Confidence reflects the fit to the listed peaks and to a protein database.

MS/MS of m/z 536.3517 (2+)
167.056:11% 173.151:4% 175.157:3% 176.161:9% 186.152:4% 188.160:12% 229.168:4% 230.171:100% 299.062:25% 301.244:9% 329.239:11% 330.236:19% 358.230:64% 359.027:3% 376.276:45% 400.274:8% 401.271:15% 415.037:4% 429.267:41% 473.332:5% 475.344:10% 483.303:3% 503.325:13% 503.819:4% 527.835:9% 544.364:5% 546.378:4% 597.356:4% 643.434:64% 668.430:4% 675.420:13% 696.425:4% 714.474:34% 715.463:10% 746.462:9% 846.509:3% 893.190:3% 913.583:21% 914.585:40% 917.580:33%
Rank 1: (tmt)-GAAGLPK(tmt), probability 80%
Precursor neutral mass: 1070.689 Da
Labelled peaks: 230.171 (whole tag) | 330.236 (a2) | 358.230 (b2) | 376.276 (y1) | 401.271 (a3) | 429.267 (b3) | 473.332 (y2) | 527.835 (precursor-NH3^2) | 643.434 (y4) | 668.430 (a6) | 696.425 (b6) | 714.474 (y5)

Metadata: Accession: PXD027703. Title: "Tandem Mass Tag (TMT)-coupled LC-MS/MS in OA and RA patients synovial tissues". Organism: Homo sapiens. Conditions of this sample: run type: fraction series; material: synovial tissue; mixed groups: rheumatoid arthritis pools and osteoarthritis pools; extract: high pH reversed-phase peptide fraction. Digestion: trypsin. The measurements used Q Exactive as the mass spectrometer and HCD for fragmentation.